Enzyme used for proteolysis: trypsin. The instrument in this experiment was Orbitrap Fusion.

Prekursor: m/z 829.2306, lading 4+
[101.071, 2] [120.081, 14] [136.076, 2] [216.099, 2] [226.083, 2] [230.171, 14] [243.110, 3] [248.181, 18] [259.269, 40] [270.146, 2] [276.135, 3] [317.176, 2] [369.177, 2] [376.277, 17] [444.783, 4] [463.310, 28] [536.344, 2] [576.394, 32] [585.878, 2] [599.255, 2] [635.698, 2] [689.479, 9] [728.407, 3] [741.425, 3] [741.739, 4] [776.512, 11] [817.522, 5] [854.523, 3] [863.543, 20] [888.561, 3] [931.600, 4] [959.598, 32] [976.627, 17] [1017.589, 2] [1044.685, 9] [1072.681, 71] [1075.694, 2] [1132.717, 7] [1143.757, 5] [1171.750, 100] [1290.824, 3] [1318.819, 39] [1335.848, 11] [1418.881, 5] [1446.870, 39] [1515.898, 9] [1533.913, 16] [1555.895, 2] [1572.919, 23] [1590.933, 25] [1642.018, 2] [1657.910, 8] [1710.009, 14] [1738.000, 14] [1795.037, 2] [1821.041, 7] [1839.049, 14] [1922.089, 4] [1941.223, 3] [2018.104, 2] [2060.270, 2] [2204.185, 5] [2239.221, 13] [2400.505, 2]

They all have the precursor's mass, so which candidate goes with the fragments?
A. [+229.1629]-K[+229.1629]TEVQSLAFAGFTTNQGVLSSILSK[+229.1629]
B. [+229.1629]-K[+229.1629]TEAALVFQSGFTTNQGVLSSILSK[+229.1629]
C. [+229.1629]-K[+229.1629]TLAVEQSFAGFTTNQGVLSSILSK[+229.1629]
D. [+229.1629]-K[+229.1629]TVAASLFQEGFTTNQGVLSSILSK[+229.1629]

The peptide is [+229.1629]-K[+229.1629]TEAALVFQSGFTTNQGVLSSILSK[+229.1629] (B).

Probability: 0.99
Annotated peaks:
  1171.75 b7
  1072.68 b6
  1318.82 b8
  1446.87 b9
  959.60 b5
  576.39 y3
  463.31 y2
  1590.93 b11
  1572.92 b11-H2O
  863.54 y6
  976.63 y7
  376.28 y1
  1533.91 b10
  230.17 intact tag
  1839.05 b13
  1710.01 a12
  120.08 Imm-F
  1738.00 b12
  2239.22 b17
  776.51 y5
  1515.90 b10-H2O
  1044.69 a6
  689.48 y4
  1132.72 y9
  1821.04 b13-H2O
  1418.88 a9
  817.52 b3
  1143.76 a7
  931.60 a5
  1922.09 b14-H2O
  444.78 b4 2+
  243.11 int(NQ)
  1290.82 a8
  888.56 b4
  276.14 int(FQ)
  1075.69 y8
  216.10 int(QS)
  101.07 Imm-Q